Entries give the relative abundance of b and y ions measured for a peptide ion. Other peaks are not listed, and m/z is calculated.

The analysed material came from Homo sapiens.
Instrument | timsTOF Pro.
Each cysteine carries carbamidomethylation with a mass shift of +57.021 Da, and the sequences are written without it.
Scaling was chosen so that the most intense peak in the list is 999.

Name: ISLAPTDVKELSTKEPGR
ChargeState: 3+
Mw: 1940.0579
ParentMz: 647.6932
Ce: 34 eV
mass_to_charge: [314.21, 329.19, 444.25, 458.24, 508.77, 572.82, 586.33, 622.35, 679.87, 687.38, 698.37, 730.39, 774.41, 778.92, 814.44, 870.98, 887.49, 914.49, 1016.54, 1054.58, 1144.63, 1243.70]
i: [578, 300, 291, 317, 430, 656, 39, 547, 547, 469, 456, 334, 295, 999, 608, 387, 213, 856, 235, 39, 291, 235]
annotation: ["b(3)", "y(3)", "y(8)++", "y(4)", "y(9)++", "y(10)++", "y(5)", "y(11)++", "y(12)++", "y(6)", "b(7)", "y(13)++", "y(7)", "y(14)++", "y(15)++", "y(16)++", "y(8)", "y(17)++", "y(9)", "b(10)", "y(10)", "y(11)"]

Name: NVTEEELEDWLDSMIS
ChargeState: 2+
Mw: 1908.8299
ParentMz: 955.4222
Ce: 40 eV
mass_to_charge: [315.17, 444.21, 552.23, 573.25, 665.32, 702.29, 815.38, 944.42, 1059.45, 1245.53, 1337.59, 1560.67, 1595.68]
i: [290, 884, 999, 526, 465, 762, 389, 564, 76, 717, 145, 374, 564]
annotation: ["b(3)", "b(4)", "y(5)", "b(5)", "y(6)", "b(6)", "b(7)", "b(8)", "b(9)", "b(10)", "y(11)", "b(13)", "y(13)"]

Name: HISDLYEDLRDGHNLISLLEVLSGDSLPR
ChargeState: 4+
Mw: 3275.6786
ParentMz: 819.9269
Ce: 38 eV
mass_to_charge: [251.15, 272.17, 385.26, 472.26, 472.29, 587.31, 644.34, 729.36, 731.37, 776.36, 833.38, 844.45, 858.40, 889.93, 943.52, 946.47, 973.43, 989.98, 1072.56, 1103.07, 1167.59, 1185.65, 1217.12, 1298.73, 1414.66]
i: [345, 351, 251, 313, 503, 316, 329, 364, 999, 197, 345, 406, 84, 232, 406, 284, 113, 361, 290, 322, 197, 229, 348, 213, 148]
annotation: ["b(2)", "y(2)", "y(3)", "y(9)++", "y(4)", "y(5)", "y(6)", "b(6)", "y(7)", "b(13)++", "b(14)++", "y(8)", "b(7)", "b(15)++", "y(9)", "b(16)++", "b(8)", "b(17)++", "y(10)", "b(19)++", "b(20)++", "y(11)", "b(21)++", "y(12)", "b(12)"]

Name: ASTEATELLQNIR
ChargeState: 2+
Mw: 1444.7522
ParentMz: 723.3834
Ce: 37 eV
mass_to_charge: [288.20, 389.17, 460.20, 530.30, 643.39, 756.47, 885.52, 986.56, 1057.60]
i: [803, 999, 463, 803, 628, 556, 268, 679, 608]
annotation: ["y(2)", "b(4)", "b(5)", "y(4)", "y(5)", "y(6)", "y(7)", "y(8)", "y(9)"]

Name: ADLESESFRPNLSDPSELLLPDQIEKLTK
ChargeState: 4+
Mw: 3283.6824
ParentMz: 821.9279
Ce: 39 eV
mass_to_charge: [124.58, 300.16, 429.20, 489.34, 536.31, 592.85, 618.38, 645.27, 731.47, 781.36, 1035.47, 1071.60, 1184.69]
i: [646, 886, 541, 563, 766, 999, 496, 541, 496, 270, 511, 668, 173]
annotation: ["y(2)++", "b(3)", "b(4)", "y(4)", "y(9)++", "y(10)++", "y(5)", "b(6)", "y(6)", "b(14)++", "b(9)", "y(9)", "y(10)"]

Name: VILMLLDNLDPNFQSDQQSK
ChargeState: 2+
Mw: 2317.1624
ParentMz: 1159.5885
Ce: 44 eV
mass_to_charge: [362.20, 457.28, 570.37, 683.45, 692.32, 798.48, 820.38, 912.52, 1025.61, 1140.63, 1178.54, 1293.57, 1406.65, 1520.70, 1635.72]
i: [680, 492, 405, 601, 999, 166, 297, 311, 80, 362, 72, 934, 152, 188, 181]
annotation: ["y(3)", "b(4)", "b(5)", "b(6)", "y(6)", "b(7)", "y(7)", "b(8)", "b(9)", "b(10)", "y(10)", "y(11)", "y(12)", "y(13)", "y(14)"]

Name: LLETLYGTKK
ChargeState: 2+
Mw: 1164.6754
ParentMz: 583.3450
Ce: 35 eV
mass_to_charge: [356.22, 457.27, 570.35, 596.34, 709.42, 810.47, 891.48, 939.51, 1052.60]
i: [895, 999, 105, 685, 895, 546, 383, 825, 290]
annotation: ["b(3)", "b(4)", "b(5)", "y(5)", "y(6)", "y(7)", "b(8)", "y(8)", "y(9)"]

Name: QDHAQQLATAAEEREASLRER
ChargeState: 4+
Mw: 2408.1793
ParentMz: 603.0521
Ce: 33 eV
mass_to_charge: [354.66, 381.15, 452.19, 580.25, 673.34, 708.31, 708.86, 759.39, 794.91, 851.45, 860.46, 1015.02, 1064.51]
i: [599, 544, 620, 999, 854, 379, 503, 434, 606, 661, 179, 407, 441]
annotation: ["b(6)++", "b(3)", "b(4)", "b(5)", "y(11)++", "b(6)", "y(12)++", "y(13)++", "y(14)++", "y(15)++", "y(7)", "y(18)++", "b(10)"]